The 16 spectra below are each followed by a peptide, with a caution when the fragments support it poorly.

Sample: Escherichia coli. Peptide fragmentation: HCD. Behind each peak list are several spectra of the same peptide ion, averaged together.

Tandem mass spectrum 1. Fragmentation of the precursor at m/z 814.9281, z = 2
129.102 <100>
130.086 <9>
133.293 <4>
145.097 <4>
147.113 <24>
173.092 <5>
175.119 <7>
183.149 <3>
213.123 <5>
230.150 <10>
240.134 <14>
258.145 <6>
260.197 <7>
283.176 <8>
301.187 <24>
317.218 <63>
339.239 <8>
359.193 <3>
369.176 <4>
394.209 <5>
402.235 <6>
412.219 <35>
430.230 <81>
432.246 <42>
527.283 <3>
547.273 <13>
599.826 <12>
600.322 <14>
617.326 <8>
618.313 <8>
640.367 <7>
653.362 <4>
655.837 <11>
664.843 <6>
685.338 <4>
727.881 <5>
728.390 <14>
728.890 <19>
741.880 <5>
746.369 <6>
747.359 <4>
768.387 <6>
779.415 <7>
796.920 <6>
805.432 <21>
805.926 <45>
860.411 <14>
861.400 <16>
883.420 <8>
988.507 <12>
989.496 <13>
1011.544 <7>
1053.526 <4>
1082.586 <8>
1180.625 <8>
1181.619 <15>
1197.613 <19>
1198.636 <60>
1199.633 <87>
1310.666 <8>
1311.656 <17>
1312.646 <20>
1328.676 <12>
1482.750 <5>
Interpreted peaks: y1 147.113; y2 260.197; y3 317.218; y4 432.246; y5 547.273; y6 618.313; y7 747.359; y8 861.400; y9 989.496; y11 1199.633; y11(2+) 600.322; y12 1328.676; y12(2+) 664.843; y13(2+) 728.890; y14(2+) 779.415; b2 173.092; b3 301.187; b4 430.230; b5 527.283; b6 640.367; b9 1011.544; b10 1082.586; b11 1197.613; b12 1312.646; b13(2+) 685.338; b14 1482.750; b14(2+) 741.880; y1-18 129.102; y1-17 130.086; y11-18 1181.619; y12-18 1310.666; y12-17 1311.656; y12-18(2+) 655.837; b3-18 283.176; b4-18 412.219; a2 145.097; a4 402.235; prec-18(2+) 805.926; int. TK 230.150; int. KE-18 240.134; int. KE 258.145; int. PIK 339.239; int. TKE 359.193; int. PIKNEA 653.362
Assignment: ATKEPIKNEAN(deam)N(deam)GLK - 99%
Formula: C69H117N19O26
Calculated mass: 1627.8417 Da
Matched intensity: 80%
Backbone bonds with an ion: 14 of 14

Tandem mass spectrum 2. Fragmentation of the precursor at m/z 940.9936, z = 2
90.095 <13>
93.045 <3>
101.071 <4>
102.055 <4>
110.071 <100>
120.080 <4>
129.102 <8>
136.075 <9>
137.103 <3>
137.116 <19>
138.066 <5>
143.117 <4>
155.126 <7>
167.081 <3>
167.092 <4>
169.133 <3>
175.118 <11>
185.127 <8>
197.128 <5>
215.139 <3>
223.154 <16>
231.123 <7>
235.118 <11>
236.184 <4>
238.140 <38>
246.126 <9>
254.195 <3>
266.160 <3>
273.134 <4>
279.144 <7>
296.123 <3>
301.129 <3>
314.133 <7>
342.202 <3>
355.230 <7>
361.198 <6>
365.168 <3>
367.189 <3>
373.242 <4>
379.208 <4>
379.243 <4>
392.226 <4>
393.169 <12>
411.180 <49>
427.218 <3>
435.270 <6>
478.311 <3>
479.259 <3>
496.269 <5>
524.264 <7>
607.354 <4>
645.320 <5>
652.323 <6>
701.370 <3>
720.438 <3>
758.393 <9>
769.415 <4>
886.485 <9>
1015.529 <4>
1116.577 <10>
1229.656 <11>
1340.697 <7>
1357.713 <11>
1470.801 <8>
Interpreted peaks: y1 175.118; y3 435.270; y5 701.370; y6 758.393; y7 886.485; y8 1015.529; y9 1116.577; y10 1229.656; y11 1357.713; y12 1470.801; b3 411.180; b4 524.264; b5 652.323; y11-17 1340.697; b3-18 393.169; a2 246.126; a4 496.269; int. LT-18 197.128; int. LT 215.139; int. LQL 355.230; int. HLQ 379.208; Imm-Q 101.071; Imm-E 102.055; Imm-H 110.071; Imm-F 120.080
Assignment: C(cam)LHLQLTEKGHEFLR - 99%
Formula: C83H133N25O23S
Calculated mass: 1879.9727 Da
Matched intensity: 56%
Backbone bonds with an ion: 10 of 14

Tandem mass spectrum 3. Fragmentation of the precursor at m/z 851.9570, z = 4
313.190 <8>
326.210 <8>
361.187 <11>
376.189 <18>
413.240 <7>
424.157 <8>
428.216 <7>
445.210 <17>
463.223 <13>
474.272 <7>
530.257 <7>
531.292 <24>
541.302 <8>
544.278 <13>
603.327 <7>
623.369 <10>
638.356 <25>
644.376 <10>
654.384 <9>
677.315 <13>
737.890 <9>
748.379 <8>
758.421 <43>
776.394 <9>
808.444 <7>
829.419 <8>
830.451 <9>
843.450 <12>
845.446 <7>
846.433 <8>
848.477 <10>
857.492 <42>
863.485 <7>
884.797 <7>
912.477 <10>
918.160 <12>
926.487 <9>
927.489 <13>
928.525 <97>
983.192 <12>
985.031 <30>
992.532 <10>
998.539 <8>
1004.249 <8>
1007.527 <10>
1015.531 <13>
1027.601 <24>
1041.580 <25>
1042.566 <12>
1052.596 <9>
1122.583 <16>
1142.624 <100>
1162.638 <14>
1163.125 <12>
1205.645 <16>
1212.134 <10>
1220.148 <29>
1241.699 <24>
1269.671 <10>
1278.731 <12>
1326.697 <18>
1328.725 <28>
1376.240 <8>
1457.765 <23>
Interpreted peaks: y14(2+) 863.485; y16(2+) 985.031; y17(2+) 1041.580; y19(2+) 1162.638; y20(2+) 1220.148; y21(2+) 1269.671; y22(2+) 1326.697; y22(3+) 884.797; y23(2+) 1376.240; b4 413.240; b5 541.302; b6 654.384; y19(2+) 13C 1163.125
Assignment: AVLEQIVNVDNQLNELTFREAEISQLYKK - 90%
Formula: C151H246N40O49
Calculated mass: 3403.7987 Da
Matched intensity: 18%
Backbone bonds with an ion: 10 of 28

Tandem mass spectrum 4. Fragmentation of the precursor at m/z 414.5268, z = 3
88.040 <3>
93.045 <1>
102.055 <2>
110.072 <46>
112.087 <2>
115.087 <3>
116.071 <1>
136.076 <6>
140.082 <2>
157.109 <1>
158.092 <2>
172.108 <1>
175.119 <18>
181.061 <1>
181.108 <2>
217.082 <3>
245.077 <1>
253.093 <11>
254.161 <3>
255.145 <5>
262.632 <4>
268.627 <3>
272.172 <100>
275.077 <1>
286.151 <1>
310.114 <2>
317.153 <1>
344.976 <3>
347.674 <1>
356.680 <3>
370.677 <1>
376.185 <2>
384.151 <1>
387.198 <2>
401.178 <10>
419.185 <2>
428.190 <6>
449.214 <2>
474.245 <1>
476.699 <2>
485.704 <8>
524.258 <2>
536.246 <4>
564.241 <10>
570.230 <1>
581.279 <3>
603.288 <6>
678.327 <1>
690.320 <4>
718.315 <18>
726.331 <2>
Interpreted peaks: y1 175.119; y2 272.172; y3 387.198; y4 524.258; y4(2+) 262.632; y5 581.279; y6 678.327; y9(3+) 376.185; b2 245.077; b3 401.178; b4 564.241; b6 718.315; b7(2+) 428.190; b8(2+) 485.704; y1-18 157.109; y1-17 158.092; y2-18 254.161; y2-17 255.145; b3-17 384.151; b7-18(2+) 419.185; b8-18(2+) 476.699; a1 88.040; a2 217.082; a4 536.246; a6 690.320; int. HD 253.093; int. ER 286.151; int. GHD 310.114; int. ERY 449.214; int. RYPG 474.245; Imm-E 102.055; Imm-H 110.072; Imm-R-17 112.087; Imm-Y 136.076
Assignment: DERYPGHDPR - 99%
Formula: C52H76N18O18
Calculated mass: 1240.5585 Da
Matched intensity: 90%
Backbone bonds with an ion: 9 of 9

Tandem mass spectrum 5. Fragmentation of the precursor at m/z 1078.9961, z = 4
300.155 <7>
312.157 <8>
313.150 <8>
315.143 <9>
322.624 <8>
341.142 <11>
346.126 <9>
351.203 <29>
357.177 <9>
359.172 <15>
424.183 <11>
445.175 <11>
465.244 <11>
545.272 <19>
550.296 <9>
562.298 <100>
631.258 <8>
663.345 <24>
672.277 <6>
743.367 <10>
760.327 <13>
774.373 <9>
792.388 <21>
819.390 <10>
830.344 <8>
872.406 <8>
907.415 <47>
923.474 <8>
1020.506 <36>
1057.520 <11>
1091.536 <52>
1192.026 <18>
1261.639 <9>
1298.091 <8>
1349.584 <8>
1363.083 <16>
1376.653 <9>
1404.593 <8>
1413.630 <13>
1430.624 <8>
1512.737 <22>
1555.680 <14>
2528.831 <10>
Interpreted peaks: y3 351.203; y4 465.244; y5 562.298; y6 663.345; y7 792.388; y8 907.415; y9 1020.506; y10 1091.536; y12 1261.639; y13 1376.653; b7 743.367; b9 1057.520; b20(2+) 1192.026; y5-17 545.272; y7-18 774.373; int. AID 300.155; int. TPN 313.150; int. WQ 315.143; int. PNE 341.142; int. DET 346.126; int. DGIA 357.177; int. PNF 359.172; int. PMSE 445.175; int. PMSEW 631.258
Assignment: AVKPMSEWQLSDNAAYMHYC(cam)PNETIDGIAIDETPNFGK - 90%
Formula: C189H282N48O62S3
Calculated mass: 4311.9551 Da
Matched intensity: 71%
Backbone bonds with an ion: 13 of 37

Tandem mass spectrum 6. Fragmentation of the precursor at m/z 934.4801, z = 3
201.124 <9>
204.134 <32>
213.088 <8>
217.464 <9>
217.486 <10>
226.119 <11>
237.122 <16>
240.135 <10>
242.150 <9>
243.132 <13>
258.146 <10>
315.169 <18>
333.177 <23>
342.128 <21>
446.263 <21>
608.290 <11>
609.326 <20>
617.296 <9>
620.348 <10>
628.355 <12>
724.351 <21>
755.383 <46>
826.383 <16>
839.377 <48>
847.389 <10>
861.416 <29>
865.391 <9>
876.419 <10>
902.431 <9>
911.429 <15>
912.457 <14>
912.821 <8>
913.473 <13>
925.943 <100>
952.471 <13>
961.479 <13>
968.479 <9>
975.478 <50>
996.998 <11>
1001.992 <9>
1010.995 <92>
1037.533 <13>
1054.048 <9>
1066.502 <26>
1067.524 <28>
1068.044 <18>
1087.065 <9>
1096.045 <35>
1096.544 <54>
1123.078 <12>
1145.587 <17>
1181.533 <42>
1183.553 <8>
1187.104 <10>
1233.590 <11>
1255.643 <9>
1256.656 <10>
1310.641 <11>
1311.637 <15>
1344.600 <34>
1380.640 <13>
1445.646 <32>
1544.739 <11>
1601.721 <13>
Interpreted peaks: y3 446.263; y11 1256.656; y18(2+) 1037.533; y19(2+) 1087.065; y4-18(2+) 258.146; b2-18 226.119; b17-18(2+) 968.479
Assignment: DKWQAVYQDQLGLVDHGLTTSLWK - 60% / another sequence or form - 40%

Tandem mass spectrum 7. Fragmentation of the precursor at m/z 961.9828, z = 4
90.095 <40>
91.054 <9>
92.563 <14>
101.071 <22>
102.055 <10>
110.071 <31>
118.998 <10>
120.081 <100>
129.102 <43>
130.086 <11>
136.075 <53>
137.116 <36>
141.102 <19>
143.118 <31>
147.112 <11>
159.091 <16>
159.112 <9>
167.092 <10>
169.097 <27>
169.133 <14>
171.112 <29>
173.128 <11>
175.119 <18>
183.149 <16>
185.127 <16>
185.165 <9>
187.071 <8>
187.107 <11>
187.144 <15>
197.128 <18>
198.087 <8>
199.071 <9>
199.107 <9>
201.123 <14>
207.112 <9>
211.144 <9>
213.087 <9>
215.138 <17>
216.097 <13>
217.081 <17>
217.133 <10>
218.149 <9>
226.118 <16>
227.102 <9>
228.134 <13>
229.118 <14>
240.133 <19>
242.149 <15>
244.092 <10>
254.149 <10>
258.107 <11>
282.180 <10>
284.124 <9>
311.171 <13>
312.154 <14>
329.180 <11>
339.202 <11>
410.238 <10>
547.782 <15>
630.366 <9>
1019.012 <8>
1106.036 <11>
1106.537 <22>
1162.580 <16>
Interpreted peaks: y1 175.119; y5 630.366; y9(2+) 547.782; y18(2+) 1019.012; y20(2+) 1106.036; y21(2+) 1162.580; b2 171.112; b3 242.149; b4 329.180; b4-18 311.171; b5-18 410.238; a2 143.118; Imm-Q 101.071; Imm-E 102.055; Imm-F 120.081; Imm-Y 136.075; y20(2+) 13C 1106.537
Assignment: AVASVLMSKTFDN(deam)GVICASEQSVVVVDSVYDAVRER - 90%
Formula: C165H270N44O57S2
Calculated mass: 3843.9023 Da
Matched intensity: 36%
Backbone bonds with an ion: 9 of 35

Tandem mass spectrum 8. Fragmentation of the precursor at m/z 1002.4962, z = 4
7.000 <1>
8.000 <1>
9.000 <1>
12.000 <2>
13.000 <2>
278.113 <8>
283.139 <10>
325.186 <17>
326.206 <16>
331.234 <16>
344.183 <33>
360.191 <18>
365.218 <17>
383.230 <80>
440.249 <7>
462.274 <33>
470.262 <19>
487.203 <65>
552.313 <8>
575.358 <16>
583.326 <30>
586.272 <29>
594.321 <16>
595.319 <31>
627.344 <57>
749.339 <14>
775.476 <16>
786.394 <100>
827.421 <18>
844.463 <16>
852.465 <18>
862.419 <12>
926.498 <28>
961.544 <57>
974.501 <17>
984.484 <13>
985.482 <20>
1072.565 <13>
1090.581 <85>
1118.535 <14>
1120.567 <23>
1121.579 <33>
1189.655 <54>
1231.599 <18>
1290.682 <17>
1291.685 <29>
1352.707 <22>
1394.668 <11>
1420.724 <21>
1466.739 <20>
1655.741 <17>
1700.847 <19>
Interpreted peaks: y3 331.234; y4 462.274; y5 575.358; y7 775.476; y9 961.544; y10 1090.581; y11 1189.655; y11(2+) 595.319; y12 1352.707; y13 1466.739; y15 1700.847; b4 487.203; b5 586.272; b6 749.339; b7 862.419; b15 1655.741; y10-18 1072.565; int. NY 278.113
Assignment: DIEEVYLNGDLEHGAPN(deam)ILNVSFNYVEGESLIMALK - 30% / DIEEVYLN(deam)GDLEHGAPNILNVSFNYVEGESLIMALK - 30% / DIEEVYLNGDLEHGAPNILN(deam)VSFNYVEGESLIMALK - 25% / another sequence or form - 15%
The doubt is over which residue is modified.

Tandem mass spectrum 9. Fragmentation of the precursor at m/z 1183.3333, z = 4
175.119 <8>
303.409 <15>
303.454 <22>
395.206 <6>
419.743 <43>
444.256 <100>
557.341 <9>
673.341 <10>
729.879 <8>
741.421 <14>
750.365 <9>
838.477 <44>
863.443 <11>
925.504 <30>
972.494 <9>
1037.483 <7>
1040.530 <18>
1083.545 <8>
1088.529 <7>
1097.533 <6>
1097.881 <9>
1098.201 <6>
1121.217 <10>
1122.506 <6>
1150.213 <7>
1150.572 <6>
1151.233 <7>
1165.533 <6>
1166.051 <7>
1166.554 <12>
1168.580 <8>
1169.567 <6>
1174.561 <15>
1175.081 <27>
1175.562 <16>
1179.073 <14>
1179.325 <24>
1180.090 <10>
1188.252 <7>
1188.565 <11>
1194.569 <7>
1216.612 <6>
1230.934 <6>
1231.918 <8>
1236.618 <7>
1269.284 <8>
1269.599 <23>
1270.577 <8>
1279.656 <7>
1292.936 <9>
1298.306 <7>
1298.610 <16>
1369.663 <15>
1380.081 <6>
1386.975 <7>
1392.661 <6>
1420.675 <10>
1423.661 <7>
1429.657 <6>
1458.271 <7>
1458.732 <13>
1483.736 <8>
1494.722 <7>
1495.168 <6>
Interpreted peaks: y1 175.119; y4 444.256; y5 557.341; y7 741.421; y8 838.477; y8(2+) 419.743; y9 925.504; y10 1040.530; y11 1168.580; y13 1369.663; y28(2+) 1494.722; b11 1216.612; b12(2+) 673.341; b13 1458.732; b13(2+) 729.879; b27(2+) 1458.271; b27(3+) 972.494; b30(3+) 1097.533; b31(3+) 1121.217; b32(3+) 1150.213; b33(3+) 1188.252; b34(3+) 1230.934; b35(3+) 1269.284; b36(3+) 1298.306; b40(3+) 1429.657; y11-18 1150.572; y14-17 1423.661; b16-17(2+) 863.443; prec-17(4+) 1179.073; b30(3+) 13C 1097.881; b30(3+) 13C2 1098.201; y11 13C 1169.567; prec-17(4+) 13C 1179.325; b35(3+) 13C 1269.599
Assignment: ATPVRIYTNAEELVGKPFRDLGEVSGDSC(cam)QASNQDSPPSIPTAR - 90%
Formula: C201H321N59O71S
Calculated mass: 4729.3042 Da
Matched intensity: 63%
Backbone bonds with an ion: 16 of 43

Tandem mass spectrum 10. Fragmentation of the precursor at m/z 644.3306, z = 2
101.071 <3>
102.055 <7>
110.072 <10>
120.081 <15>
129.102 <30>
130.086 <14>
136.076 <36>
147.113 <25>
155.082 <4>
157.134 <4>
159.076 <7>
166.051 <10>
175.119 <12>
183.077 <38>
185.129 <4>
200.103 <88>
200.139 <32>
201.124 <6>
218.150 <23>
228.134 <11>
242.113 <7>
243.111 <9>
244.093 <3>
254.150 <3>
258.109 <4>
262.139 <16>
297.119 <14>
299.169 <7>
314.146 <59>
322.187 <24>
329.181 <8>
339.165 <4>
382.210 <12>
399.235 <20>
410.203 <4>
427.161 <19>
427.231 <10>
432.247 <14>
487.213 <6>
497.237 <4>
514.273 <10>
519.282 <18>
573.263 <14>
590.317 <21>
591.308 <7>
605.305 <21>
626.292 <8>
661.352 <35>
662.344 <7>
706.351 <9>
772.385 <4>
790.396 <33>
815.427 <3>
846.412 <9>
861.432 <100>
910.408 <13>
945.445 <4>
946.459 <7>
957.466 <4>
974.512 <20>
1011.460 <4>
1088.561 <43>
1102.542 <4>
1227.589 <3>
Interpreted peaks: y1 147.113; y2 262.139; y4 432.247; y5 519.282; y6 590.317; y7 661.352; y8 790.396; y9 861.432; y10 974.512; y11 1088.561; b2 200.103; b3 314.146; b4 427.231; y1-18 129.102; y1-17 130.086; y8-18 772.385; b2-17 183.077; b3-17 297.119; b4-17 410.203; a4 399.235; int. IA-28 157.134; int. AS 159.076; int. IA 185.129; int. NI-28 200.139; int. NI 228.134; int. QN 243.111; int. NIA 299.169; int. ASGI 329.181; Imm-Q 101.071; Imm-E 102.055; y7 13C 662.344
Assignment: AQNIAEAASGIDK - 99%
Formula: C53H90N16O21
Calculated mass: 1286.6466 Da
Matched intensity: 69%
Backbone bonds with an ion: 10 of 12

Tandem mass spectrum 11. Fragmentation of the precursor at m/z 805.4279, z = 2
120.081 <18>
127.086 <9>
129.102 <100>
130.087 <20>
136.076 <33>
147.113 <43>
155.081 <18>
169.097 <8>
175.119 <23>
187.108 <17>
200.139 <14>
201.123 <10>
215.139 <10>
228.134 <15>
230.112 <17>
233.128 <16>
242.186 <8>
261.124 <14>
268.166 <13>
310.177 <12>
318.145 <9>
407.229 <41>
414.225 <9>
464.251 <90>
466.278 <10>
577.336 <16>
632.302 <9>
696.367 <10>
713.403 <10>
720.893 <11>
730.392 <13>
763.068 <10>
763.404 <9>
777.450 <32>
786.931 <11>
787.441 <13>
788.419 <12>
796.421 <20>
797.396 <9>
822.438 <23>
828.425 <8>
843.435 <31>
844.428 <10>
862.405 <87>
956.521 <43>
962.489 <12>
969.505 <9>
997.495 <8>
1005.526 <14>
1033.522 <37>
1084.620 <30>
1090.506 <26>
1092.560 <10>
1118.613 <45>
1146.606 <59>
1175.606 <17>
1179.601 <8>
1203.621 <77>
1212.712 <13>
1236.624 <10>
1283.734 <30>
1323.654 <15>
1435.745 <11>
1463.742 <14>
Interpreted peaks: y1 147.113; y2 310.177; y3 407.229; y4 464.251; y5 577.336; y8 822.438; y9 969.505; b3 414.225; b6 788.419; b8 962.489; b9 1033.522; b10 1146.606; b11 1203.621; b13 1463.742; y1-18 129.102; y1-17 130.087; y11-17 1179.601; a9 1005.526; a10 1118.613; a13 1435.745; prec-18(2+) 796.421; int. IGP 268.166; int. GPY 318.145; Imm-F 120.081; Imm-Y 136.076
Assignment: AWRVQFSSAIGPYK - 99%
Formula: C76H112N20O19
Calculated mass: 1608.8413 Da
Matched intensity: 53%
Backbone bonds with an ion: 9 of 13

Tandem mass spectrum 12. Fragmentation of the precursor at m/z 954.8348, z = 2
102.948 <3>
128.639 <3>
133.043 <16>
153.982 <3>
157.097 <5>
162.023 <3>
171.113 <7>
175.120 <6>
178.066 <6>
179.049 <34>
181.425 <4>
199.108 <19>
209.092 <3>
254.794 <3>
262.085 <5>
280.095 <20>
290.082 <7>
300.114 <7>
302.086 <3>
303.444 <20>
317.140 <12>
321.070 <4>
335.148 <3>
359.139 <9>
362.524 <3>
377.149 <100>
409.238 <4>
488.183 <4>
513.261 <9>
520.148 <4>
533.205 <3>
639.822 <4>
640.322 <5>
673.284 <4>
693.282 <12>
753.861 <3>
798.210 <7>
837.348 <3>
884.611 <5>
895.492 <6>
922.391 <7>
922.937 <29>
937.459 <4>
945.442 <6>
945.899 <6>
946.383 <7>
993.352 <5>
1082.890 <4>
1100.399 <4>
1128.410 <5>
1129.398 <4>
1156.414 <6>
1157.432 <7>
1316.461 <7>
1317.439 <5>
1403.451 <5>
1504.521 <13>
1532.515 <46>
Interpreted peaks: y1 179.049; y2 280.095; y3 377.149; b2 317.140; b4 513.261; b5 673.284; b7 993.352; b8 1156.414; b9 1316.461; b11 1532.515; y2-18 262.085; y3-18 359.139; y4-18 488.183; b2-17 300.114; a1 133.043; a8 1128.410; a11 1504.521; int. PT-28 171.113; int. PT 199.108; int. C(cam)C(cam) 321.070; a8 13C 1129.398; b8 13C 1157.432
Assignment: C(cam)RPVC(cam)C(cam)C(cam)YC(cam)SEPTC(cam) - 99%
Formula: C72H113N23O26S6
Calculated mass: 1907.6551 Da
Matched intensity: 62%
Backbone bonds with an ion: 9 of 13

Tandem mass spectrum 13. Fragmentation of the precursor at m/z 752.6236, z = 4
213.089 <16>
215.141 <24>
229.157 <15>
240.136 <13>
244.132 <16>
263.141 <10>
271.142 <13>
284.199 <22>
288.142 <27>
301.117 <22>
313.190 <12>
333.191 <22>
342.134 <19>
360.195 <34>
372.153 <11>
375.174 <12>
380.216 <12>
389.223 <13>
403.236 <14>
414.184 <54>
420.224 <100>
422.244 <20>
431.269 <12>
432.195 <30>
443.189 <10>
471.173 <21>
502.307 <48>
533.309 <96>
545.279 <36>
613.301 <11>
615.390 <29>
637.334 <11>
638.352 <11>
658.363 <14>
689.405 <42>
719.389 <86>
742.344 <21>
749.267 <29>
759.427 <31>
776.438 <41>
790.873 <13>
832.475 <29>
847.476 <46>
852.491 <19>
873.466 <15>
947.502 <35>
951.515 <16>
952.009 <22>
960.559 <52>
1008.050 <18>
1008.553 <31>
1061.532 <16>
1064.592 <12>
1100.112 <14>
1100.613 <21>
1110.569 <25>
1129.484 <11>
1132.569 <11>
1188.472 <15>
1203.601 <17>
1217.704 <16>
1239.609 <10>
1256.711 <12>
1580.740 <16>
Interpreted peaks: y3 333.191; y4 420.224; y5 533.309; y6 719.389; y6(2+) 360.195; y7 832.475; y8 947.502; y9 1110.569; y10 1239.609; y12(2+) 742.344; y13 1580.740; y13(2+) 790.873; b3 284.199; b4 431.269; b5 502.307; b6 615.390; int. PAA 240.136; int. PDE 342.134; int. PDEE 471.173; int. PFEPAA 613.301; int. PDEEYD 749.267
Assignment: AVIFALPFEPAAEAPDEEYDLWLSTGR - 99%
Formula: C140H203N31O43
Calculated mass: 3006.4651 Da
Matched intensity: 44%
Backbone bonds with an ion: 14 of 26

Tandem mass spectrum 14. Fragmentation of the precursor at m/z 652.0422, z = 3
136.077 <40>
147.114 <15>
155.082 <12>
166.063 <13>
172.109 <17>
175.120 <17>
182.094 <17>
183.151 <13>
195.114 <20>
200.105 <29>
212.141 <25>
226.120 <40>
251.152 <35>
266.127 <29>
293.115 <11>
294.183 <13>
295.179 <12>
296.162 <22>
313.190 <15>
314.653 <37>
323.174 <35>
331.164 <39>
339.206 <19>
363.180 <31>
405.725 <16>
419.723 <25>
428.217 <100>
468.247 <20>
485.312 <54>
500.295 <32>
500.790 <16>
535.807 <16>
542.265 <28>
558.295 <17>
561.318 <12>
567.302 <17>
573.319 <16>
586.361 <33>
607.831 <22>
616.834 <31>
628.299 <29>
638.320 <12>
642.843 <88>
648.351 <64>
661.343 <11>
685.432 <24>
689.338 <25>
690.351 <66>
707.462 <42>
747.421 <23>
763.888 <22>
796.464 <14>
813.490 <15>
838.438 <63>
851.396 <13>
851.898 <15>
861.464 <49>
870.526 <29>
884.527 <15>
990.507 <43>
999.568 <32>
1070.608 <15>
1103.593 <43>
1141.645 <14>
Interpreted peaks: y1 147.114; y4 485.312; y5 586.361; y6 685.432; y7 813.490; y8 884.527; b7 707.462; b8 870.526; b9 999.568; b10 1070.608; b10(2+) 535.807; b11 1141.645; y7-17 796.464; b4-17(2+) 212.141; int. PLQ 339.206; Imm-Y 136.077
Assignment: AVLRAPVYEAAQVTPLQK - 99%
Formula: C89H148N24O25
Calculated mass: 1953.1047 Da
Matched intensity: 22%
Backbone bonds with an ion: 9 of 17

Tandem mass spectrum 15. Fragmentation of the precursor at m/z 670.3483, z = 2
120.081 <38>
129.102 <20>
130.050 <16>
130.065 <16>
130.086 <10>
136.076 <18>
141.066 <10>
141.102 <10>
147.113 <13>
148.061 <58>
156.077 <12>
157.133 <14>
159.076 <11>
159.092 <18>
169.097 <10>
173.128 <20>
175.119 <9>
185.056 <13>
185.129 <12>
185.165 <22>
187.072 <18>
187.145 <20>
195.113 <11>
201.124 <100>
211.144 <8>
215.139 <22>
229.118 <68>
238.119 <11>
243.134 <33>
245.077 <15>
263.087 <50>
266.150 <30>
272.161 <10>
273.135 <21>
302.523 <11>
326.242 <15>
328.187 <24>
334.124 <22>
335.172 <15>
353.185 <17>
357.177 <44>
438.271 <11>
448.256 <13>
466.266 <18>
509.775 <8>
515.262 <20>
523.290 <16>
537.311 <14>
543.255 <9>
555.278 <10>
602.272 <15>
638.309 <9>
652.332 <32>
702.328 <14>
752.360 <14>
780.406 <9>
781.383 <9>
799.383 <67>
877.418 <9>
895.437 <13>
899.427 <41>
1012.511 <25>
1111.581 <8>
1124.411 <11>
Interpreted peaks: y1 147.113; y4 466.266; y5 523.290; y6 638.309; y7 752.360; y8 899.427; y9 1012.511; y10 1111.581; b2 229.118; b3 328.187; y1-18 129.102; y1-17 130.086; y4-18 448.256; a2 201.124; int. IVI 326.242; Imm-F 120.081; Imm-Y 136.076
Assignment: DIVIFNDGYGVK - 99%
Formula: C62H94N14O19
Calculated mass: 1338.6820 Da
Matched intensity: 34%
Backbone bonds with an ion: 8 of 11

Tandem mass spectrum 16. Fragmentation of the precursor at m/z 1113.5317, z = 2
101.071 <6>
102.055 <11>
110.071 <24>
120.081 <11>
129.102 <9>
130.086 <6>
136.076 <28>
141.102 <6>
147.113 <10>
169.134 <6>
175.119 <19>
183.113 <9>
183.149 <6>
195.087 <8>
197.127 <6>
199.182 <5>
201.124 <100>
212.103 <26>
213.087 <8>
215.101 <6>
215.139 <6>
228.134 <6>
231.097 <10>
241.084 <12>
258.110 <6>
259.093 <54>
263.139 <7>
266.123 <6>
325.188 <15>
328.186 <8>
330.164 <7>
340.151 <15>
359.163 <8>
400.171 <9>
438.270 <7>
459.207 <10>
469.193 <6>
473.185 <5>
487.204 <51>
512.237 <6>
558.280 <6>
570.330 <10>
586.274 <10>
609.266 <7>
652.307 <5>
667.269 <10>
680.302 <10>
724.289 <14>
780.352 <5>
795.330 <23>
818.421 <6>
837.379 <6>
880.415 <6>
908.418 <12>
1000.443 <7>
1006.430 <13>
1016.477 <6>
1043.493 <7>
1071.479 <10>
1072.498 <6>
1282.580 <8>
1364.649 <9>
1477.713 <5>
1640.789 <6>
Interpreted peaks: y5 570.330; y13 1364.649; y14 1477.713; y15 1640.789; b4 487.204; b5 586.274; y2-18 228.134; y8-17 818.421; b3-18 340.151; b4-18 469.193; a2 201.124; a3 330.164; a4 459.207; a5 558.280; int. HGA 266.123; int. PNI 325.188; int. PNIL 438.270; Imm-E 102.055; Imm-H 110.071; Imm-Y 136.076
Assignment: DIEEVYLN(deam)GDLEHGAPNILN - 85% / another sequence or form - 15%
Formula: C97H148N24O36
Calculated mass: 2225.0488 Da
Matched intensity: 44%
Backbone bonds with an ion: 5 of 19